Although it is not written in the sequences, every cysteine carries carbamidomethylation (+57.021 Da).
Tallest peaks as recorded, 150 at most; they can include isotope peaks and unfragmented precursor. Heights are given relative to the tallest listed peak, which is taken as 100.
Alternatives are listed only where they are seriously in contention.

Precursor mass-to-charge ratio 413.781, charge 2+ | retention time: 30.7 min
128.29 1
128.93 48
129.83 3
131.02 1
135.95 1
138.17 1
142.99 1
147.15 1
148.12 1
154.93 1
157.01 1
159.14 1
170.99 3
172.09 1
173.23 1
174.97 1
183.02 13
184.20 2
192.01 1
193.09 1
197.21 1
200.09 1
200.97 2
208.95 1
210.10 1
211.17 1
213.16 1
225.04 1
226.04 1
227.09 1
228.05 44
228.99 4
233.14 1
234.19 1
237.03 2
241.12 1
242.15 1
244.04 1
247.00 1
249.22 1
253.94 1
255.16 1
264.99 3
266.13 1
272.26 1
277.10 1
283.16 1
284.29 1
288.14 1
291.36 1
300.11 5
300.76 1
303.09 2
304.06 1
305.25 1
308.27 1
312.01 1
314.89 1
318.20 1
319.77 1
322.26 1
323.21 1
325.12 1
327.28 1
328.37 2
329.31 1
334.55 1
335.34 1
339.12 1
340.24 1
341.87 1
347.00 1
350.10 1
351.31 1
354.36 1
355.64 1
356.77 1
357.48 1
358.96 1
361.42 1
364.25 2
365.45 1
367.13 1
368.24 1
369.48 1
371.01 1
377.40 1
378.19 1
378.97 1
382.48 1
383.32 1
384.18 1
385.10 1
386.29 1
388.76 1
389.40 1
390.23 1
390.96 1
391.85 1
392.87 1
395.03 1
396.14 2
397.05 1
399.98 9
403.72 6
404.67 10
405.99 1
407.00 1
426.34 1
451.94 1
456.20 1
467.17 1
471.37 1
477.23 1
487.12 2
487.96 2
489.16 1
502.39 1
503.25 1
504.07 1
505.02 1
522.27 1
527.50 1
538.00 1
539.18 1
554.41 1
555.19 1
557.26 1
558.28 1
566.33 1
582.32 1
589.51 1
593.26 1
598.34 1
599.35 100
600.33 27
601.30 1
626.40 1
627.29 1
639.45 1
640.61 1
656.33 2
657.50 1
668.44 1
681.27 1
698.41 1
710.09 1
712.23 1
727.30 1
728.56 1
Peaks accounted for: 228.05: b2, 300.11: y5²⁺, 364.25: y6²⁺, 404.67: parent-H2O²⁺, 599.35: y5, 600.33: y5 iso1
Rank 1: VKPITLR
Confidence: 80%
Lower-ranked matches: something else, probability 20%
Neutral mass: 825.547 Da

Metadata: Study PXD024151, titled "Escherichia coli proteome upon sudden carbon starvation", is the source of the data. Taxon: Escherichia coli. Experimental condition: material: cells. Proteins were cut into peptides with trypsin. Acquisition: CID on LTQ Orbitrap Elite. Fragment m/z values are accurate only to about 0.5.